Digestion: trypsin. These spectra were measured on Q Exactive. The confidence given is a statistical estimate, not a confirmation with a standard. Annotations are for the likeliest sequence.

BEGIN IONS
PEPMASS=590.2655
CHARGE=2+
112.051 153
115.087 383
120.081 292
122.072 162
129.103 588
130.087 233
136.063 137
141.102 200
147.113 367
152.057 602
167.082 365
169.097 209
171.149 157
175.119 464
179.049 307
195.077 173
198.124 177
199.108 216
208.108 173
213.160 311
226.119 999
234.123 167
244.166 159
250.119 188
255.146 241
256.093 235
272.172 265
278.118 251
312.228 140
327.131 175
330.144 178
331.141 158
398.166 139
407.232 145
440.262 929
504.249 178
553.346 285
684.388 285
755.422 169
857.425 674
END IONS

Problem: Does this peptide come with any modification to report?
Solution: Yep: phosphorylation on S3.

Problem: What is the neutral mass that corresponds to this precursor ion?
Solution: The m/z less the proton mass (1.00728), all multiplied by 2, is 1178.516 Da.

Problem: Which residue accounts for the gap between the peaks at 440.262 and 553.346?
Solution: Peak-to-peak difference 113.084; matches leucine or isoleucine (L/I), residue mass 113.084.

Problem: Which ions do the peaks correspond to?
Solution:
a2+: 115.087
y1+: 175.119
y2-NH3+: 255.146
y2+: 272.172
b4-H3PO4+: 327.131
b5-H3PO4+: 398.166
y4+: 440.262
y5+: 553.346
y6+: 684.388
y7+: 755.422

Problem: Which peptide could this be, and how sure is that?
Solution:
  AAS(ph)DAMLPAPR [0.99]

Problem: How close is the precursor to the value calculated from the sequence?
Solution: theoretical_mz=590.2650; error=+0.8 ppm.

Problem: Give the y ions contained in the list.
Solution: y1, y2, y4, y5, y6 and y7.

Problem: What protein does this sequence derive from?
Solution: Uncharacterized protein (NCU02120, Q7SCY4), residues 1189 to 1199.